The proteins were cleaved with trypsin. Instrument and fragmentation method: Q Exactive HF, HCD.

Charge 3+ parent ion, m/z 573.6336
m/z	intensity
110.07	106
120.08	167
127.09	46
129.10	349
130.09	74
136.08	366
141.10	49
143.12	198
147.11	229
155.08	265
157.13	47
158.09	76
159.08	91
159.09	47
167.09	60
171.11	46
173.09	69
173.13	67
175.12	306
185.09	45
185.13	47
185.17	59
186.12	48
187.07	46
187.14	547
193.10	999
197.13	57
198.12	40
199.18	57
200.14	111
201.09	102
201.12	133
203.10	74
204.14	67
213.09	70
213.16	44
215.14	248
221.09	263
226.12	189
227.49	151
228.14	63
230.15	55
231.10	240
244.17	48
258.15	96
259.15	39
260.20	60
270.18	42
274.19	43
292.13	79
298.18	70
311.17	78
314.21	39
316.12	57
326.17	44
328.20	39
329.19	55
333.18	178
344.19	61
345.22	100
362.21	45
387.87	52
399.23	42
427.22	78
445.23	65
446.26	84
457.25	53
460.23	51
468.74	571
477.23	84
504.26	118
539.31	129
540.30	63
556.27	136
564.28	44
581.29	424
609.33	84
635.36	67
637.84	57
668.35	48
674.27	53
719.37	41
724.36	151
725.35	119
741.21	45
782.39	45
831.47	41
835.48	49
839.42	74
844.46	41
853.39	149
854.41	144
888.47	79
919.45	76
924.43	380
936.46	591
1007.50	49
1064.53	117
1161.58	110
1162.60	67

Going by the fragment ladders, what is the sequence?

The precursor m/z of 573.6336 at charge 3+ translates to a neutral mass of 1717.879 Da.

y fragments, read from the C-terminus, starting with one water and one proton (19.018):
y1 175.12: +156.10 = R
y2 274.19: +99.07 = V
y3 345.22: +71.03 = A
y4 539.31: +194.09 = H(+57.02)
y5 668.35: +129.04 = E
y6 782.39: +114.04 = N
y7 839.42: +57.03 = G
y8 936.46: +97.04 = P
y9 1007.50: +71.04 = A
y10 1064.53: +57.03 = G
y11 1161.58: +97.05 = P
From the final y ion to the full peptide (MH+): 557.31 = a gap of unknown composition

Reading the b ions from the N-terminus, with a proton (1.007) as the start:
b2 215.14: +214.13 = tentatively L/I + T, order unknown
b4 445.23: +230.09 = tentatively E + T, or M + V, order unknown

Between the cleavages of b 445.23 and y 1161.58, by the precursor mass: 113.08 = L/I

The steps fix [gap 214.13][gap 230.09]LPGAPGNEH(+57.02)AVR, where a mass stands for residues that they leave open. Leu and Ile weigh the same, so both are written L.

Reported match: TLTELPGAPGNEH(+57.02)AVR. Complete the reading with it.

214.13 Da is TL, whose residues add up to 214.132.
230.09 Da is TE, whose residues add up to 230.090.
Total: 1717.875 Da calculated, 1717.879 Da from the precursor.

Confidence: high
Fragment matches: 175.12 -> y1; 274.19 -> y2; 345.22 -> y3; 539.31 -> y4; 668.35 -> y5; 782.39 -> y6; 839.42 -> y7; 936.46 -> y8; 468.74 -> y8^2; 1007.50 -> y9; 504.26 -> y9^2; 1064.53 -> y10; 1161.58 -> y11; 581.29 -> y11^2; 637.84 -> y12^2; 215.14 -> b2; 445.23 -> b4; 158.09 -> y1-17; 328.20 -> y3-17; 919.45 -> y8-17; 460.23 -> y8-17^2; 197.13 -> b2-18; 298.18 -> b3-18; 427.22 -> b4-18; 540.30 -> b5-18; 187.14 -> a2; 226.12 -> int PGA; 110.07 -> H immonium